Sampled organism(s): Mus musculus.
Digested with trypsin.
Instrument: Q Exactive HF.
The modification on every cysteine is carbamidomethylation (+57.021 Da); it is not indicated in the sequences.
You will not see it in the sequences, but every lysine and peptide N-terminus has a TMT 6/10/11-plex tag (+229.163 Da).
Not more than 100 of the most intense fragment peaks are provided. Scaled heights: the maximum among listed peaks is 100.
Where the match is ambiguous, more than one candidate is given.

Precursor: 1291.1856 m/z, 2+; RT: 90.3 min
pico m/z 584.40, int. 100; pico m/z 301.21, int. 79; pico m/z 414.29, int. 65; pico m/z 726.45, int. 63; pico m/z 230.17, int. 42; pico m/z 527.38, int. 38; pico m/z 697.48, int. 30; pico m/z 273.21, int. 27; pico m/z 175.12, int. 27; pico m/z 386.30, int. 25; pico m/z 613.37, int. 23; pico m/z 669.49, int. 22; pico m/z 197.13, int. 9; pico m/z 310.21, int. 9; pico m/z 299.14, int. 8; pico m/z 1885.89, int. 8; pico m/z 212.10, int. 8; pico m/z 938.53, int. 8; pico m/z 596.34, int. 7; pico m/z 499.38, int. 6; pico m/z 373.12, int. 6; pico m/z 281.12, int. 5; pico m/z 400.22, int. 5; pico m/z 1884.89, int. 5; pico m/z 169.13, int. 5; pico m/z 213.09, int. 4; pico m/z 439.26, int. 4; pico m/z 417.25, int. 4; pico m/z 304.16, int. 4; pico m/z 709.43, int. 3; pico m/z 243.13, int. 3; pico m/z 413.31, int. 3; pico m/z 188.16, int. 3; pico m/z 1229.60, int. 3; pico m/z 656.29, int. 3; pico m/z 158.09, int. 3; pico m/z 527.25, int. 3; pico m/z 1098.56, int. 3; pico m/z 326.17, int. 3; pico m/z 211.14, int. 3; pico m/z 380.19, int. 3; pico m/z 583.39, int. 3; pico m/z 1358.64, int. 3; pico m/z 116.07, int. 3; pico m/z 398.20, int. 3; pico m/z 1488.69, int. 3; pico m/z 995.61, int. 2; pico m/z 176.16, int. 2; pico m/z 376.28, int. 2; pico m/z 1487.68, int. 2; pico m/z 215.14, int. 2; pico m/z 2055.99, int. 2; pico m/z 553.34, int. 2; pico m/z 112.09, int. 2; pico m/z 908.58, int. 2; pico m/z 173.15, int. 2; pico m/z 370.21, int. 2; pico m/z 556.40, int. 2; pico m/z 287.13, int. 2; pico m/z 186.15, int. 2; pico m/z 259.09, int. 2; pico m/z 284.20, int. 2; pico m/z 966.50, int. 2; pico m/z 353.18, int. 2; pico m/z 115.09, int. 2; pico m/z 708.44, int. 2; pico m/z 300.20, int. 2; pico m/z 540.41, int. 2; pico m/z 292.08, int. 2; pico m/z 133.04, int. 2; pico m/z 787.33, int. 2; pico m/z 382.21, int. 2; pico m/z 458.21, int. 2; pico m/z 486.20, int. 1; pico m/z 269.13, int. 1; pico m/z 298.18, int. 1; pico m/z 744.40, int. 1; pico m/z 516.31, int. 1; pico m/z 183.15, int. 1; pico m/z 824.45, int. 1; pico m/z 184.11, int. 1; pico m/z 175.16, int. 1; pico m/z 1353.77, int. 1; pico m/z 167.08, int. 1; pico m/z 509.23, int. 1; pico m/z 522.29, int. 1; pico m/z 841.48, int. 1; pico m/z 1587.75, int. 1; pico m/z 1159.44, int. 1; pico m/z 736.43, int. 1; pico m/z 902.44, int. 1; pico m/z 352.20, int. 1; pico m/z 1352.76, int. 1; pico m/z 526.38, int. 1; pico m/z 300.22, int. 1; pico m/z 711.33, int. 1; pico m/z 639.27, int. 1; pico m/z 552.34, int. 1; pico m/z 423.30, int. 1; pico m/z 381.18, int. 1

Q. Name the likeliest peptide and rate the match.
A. AILGLPNSVEEMCPDIPVLER
Assignment confidence: confident
Not ruled out: -

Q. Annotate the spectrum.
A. 175.12 y1+, 304.16 y2+, 417.25 y3+, 516.31 y4+, 613.37 y5+, 726.45 y6+, 841.48 y7+, 938.53 y8+, 1098.56 y9+, 1229.60 y10+, 1358.64 y11+, 1487.68 y12+, 1884.89 y16+, 301.21 b1+, 414.29 b2+, 527.38 b3+, 584.40 b4+, 697.48 b5+, 908.58 b7+, 995.61 b8+, 1352.76 b11+, 158.09 y1-NH3+, 287.13 y2-NH3+, 400.22 y3-NH3+, 596.34 y5-NH3+, 708.44 y6-H2O+, 709.43 y6-NH3+, 824.45 y7-NH3+, 273.21 a1+, 386.30 a2+, 499.38 a3+, 556.40 a4+, 669.49 a5+, 169.13 int. PV-CO, 183.15 int. LP-CO, 184.11 int. PN-CO, 197.13 int. PV, 211.14 int. LP, 212.10 int. PN, 213.09 int. PD, 215.14 int. LE-CO, 243.13 int. LE, 259.09 int. EE, 281.12 int. PNS-H2O, 284.20 int. ILG, 292.08 int. MC, 299.14 int. PNS, 310.21 int. IPV, 326.17 int. PDI, 373.12 int. CPD, 382.21 int. GLPN, 398.20 int. PNSV, 423.30 int. IPVL, 439.26 int. PVLE, 486.20 int. CPDI, 522.29 int. PDIPV, 527.25 int. PNSVE, 656.29 int. PNSVEE, 112.09 R-NH3 immonium, 133.04 C(cam) immonium, 230.17 tag ion, 1353.77 b11+ 13C, 1488.69 y12+ 13C, 1885.89 y16+ 13C

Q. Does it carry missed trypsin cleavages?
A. No missed cleavages.

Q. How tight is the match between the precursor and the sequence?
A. +2.8 ppm, based on a calculated m/z of 1291.1820.

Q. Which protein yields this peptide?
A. Ryanodine receptor 1 (Ryr1, E9PZQ0), residues 3229 to 3249.

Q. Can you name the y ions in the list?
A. y1, y2, y3, y4, y5, y6, y7, y8, y9, y10, y11, y12 and y16.